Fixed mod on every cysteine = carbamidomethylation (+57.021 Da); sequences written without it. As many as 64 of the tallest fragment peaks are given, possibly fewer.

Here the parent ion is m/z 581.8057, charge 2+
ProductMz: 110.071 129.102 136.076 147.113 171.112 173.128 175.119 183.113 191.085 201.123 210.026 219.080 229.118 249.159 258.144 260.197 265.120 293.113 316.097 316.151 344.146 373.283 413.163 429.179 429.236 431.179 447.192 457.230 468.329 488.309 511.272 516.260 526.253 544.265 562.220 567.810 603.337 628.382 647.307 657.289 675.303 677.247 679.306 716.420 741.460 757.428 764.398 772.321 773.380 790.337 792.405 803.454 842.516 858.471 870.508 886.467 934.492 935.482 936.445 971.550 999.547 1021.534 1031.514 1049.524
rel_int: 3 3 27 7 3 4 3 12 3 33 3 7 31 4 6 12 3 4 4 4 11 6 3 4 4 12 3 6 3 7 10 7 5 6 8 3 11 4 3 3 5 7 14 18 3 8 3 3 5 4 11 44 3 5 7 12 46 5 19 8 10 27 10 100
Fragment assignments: {"y1": 147.113, "y2": 260.197, "y3": 373.283, "y4": 488.309, "y5": 603.337, "y6": 716.420, "y7": 803.454, "y8": 934.492, "y9": 1049.524, "b2": 229.118, "b4": 447.192, "b6": 675.303, "b7": 790.337, "y1-H2O": 129.102, "y9-H2O": 1031.514, "y9-H2O 2+": 516.260, "b4-H2O": 429.179, "b6-H2O": 657.289, "b7-H2O": 772.321, "a2": 201.123, "a6": 647.307, "MS-CO internal": 191.085, "MS internal": 219.080, "SLD internal": 316.151, "LDD internal": 344.146, "SLDD internal": 431.179, "LDDI internal": 457.230}
Best hit: IDMSLDDIIK (prob. 99%)
Chemical formula: C50H87N11O18S | Mass error: +1.5 ppm | Backbone bonds with an ion: 9 of 9 | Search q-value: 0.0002 | Stretches of unproven order: none

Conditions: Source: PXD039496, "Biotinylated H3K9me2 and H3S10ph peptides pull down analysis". Source organism: Mus musculus. Sample conditions: strain: EGFP-SSC cell line; material: spermatogonial stem cell lysate; time: 48 h differentiation co-culture; extract: biotin-streptavidin peptide pull-down, on-bead digest. Protease: trypsin. Analysis was carried out on Orbitrap Fusion Lumos. Fragments with a clear isotope pattern were recalculated as singly charged ions.